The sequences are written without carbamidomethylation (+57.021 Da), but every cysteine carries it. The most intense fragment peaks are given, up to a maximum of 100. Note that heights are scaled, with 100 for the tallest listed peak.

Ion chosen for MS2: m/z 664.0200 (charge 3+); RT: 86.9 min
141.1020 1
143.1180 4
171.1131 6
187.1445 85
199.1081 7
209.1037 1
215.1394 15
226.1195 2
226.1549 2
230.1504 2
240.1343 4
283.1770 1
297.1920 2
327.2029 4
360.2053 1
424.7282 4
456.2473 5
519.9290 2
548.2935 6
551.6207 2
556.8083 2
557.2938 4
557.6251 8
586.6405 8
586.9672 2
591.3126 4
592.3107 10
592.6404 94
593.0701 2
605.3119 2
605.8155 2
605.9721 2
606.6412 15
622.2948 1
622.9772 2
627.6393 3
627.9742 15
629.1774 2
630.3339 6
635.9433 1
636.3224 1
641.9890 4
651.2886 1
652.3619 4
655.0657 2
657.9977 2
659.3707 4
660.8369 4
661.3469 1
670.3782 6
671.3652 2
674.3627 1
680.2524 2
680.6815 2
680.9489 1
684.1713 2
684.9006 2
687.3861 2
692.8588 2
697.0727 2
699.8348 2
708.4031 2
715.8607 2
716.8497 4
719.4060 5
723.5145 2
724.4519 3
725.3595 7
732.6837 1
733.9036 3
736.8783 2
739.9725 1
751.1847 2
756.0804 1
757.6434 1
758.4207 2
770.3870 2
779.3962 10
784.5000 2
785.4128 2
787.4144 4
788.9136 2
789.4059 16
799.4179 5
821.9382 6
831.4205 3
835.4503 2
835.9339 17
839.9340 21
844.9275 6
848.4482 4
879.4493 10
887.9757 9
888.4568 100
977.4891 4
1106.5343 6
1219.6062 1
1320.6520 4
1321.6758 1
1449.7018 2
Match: TLPTKETIEQ[+0.9840]EKRSEIS - 99%
Mods: deamidation on Q10; Chemical formula: C84H144N22O33; Theoretical neutral mass: 1989.0266 Da; Share of listed intensity explained: 66%; Cleavages seen: 12 of 16; Protein match: Thymosin beta-10 (TMSB10, P63313); Protein positions: 28-44; Protein's organism: Homo sapiens; Order not fixed by the main ion series: T7-I8, R13-S14, E15-S17
Annotation:
m/z 591.3126: y5
m/z 719.4060: y6
m/z 360.2053: y6++
m/z 848.4482: y7
m/z 424.7282: y7++
m/z 977.4891: y8
m/z 1106.5343: y9
m/z 660.8369: y11++
m/z 1449.7018: y12
m/z 725.3595: y12++
m/z 789.4059: y13++
m/z 839.9340: y14++
m/z 888.4568: y15++
m/z 592.6404: y15+++
m/z 630.3339: y16+++
m/z 215.1394: b2
m/z 670.3782: b6
m/z 636.3224: b11++
m/z 821.9382: b14++
m/z 831.4205: y7-NH3
m/z 716.8497: y12-NH3++
m/z 879.4493: y15-H2O++
m/z 652.3619: b6-H2O
m/z 187.1445: a2
m/z 171.1131: internal PT-CO
m/z 199.1081: internal PT
m/z 230.1504: internal TK
m/z 327.2029: internal PTK
m/z 456.2473: internal PTKE
m/z 557.2938: internal PTKET

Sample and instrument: The sample analysed here came from Homo sapiens. Recorded for this sample: material: glioblastoma cell line cells. Acquired with HCD fragmentation.